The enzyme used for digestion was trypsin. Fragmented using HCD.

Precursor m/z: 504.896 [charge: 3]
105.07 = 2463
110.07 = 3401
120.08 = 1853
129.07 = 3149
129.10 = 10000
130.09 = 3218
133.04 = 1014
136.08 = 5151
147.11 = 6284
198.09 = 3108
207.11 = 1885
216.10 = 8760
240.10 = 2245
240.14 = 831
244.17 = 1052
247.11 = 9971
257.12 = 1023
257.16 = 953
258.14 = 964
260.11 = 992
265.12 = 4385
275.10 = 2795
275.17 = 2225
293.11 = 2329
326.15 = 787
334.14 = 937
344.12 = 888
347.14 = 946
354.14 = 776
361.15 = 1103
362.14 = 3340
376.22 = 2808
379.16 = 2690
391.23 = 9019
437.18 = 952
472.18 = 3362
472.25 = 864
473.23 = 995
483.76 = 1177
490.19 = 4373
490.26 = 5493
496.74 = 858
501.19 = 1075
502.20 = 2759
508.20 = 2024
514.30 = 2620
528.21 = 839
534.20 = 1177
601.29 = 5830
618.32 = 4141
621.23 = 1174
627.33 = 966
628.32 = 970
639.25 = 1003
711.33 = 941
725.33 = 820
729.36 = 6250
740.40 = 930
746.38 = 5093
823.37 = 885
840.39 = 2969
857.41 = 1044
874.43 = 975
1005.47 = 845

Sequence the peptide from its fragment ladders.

The precursor ion at m/z 504.896 carries charge 3+, so its neutral mass is 1511.666 Da.

From a start of water plus a proton (19.018), the y ions read from the C-terminal end:
y1 147.11: +128.09 = K
y2 275.17: +128.06 = Q
y3 376.22: +101.05 = T
y4 490.26: +114.04 = N
y5 618.32: +128.06 = Q
y6 746.38: +128.06 = Q
y7 874.43: +128.05 = Q
y8 1005.47: +131.04 = M
From the last y ion to the whole peptide (MH+): 507.20 = residues not identified by this step

b ions: N-terminus first, starting mass one proton (1.007):
b2 293.11: +292.10 = possibly E + Y
b4 508.20: +215.09 = possibly N + T, or Q + S
b5 639.25: +131.05 = M

Sequence with mass gaps: [292.10 Da][215.09 Da]MQQQNTQK.

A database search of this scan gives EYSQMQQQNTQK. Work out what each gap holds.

292.10: EY, 292.106 by calculation
215.09: SQ, 215.091 by calculation
The whole peptide comes to 1511.667 Da, against 1511.666 measured.

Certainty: 0.99
Marked peaks: y1 (147.11), y2 (275.17), y3 (376.22), y4 (490.26), y5 (618.32), y6 (746.38), y7 (874.43), y8 (1005.47), b2 (293.11), b4 (508.20), b5 (639.25), y1-H2O (129.10), y1-NH3 (130.09), y2-H2O (257.16), y2-NH3 (258.14), y4-H2O (472.25), y4-NH3 (473.23), y5-NH3 (601.29), y6-NH3 (729.36), y7-NH3 (857.41), b2-H2O (275.10), b3-H2O (362.14), b4-H2O (490.19), b5-H2O (621.23), a2 (265.12), internal SQ-H2O (198.09), internal SQ (216.10), internal QQ (257.12), internal QM (260.11), internal SQM (347.14), internal YSQ-H2O (361.15), internal YSQ (379.16), immonium Y (136.08)